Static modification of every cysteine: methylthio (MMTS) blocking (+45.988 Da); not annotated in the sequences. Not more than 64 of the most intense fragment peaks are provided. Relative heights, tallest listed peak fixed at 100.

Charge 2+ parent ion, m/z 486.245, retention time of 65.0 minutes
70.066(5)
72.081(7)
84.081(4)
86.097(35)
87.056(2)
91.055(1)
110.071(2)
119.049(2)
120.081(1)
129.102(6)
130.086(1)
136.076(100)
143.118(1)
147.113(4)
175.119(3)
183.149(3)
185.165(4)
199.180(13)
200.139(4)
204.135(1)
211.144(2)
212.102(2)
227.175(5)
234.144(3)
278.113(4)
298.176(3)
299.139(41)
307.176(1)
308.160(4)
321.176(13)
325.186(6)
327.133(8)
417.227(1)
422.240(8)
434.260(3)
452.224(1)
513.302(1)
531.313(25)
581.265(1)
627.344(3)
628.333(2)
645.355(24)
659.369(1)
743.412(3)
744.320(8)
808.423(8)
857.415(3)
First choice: YYNPISSK
Est. probability: 0.99
Alternative assignments: none
Molecular formula: C45H66N10O14
Intensity explained: 80%
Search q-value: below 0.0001
Source protein: Plasma membrane-associated coenzyme Q6 reductase PGA3 (PGA3, Q12746)
Location: 123-130
Organism: Saccharomyces cerevisiae
Observed mass: 970.475 Da
Residues whose order the peaks leave open: none
Identified fragments: imm(P) (70.066) | imm(K-17) (84.081) | imm(L/I) (86.097) | imm(N) (87.056) | y1-18 (129.102) | y1-17 (130.086) | imm(Y) (136.076) | y1 (147.113) | int. PI-28 (183.149) | int. PI (211.144) | int. NP (212.102) | y2 (234.144) | int. YN (278.113) | int. PIS (298.176) | a2 (299.139) | y3 (321.176) | int. NPI (325.186) | b2 (327.133) | y4 (434.260) | y5-18 (513.302) | y5 (531.313) | y6-18 (627.344) | y6-17 (628.333) | y6 (645.355) | y7 (808.423)

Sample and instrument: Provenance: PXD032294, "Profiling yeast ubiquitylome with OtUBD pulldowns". Material from Saccharomyces cerevisiae was analysed. Sample conditions: material: whole cell lysate, affinity pulldown eluate; medium: YPD; time: mid-exponential phase. The digesting enzyme was trypsin. Which instrument? Q Exactive.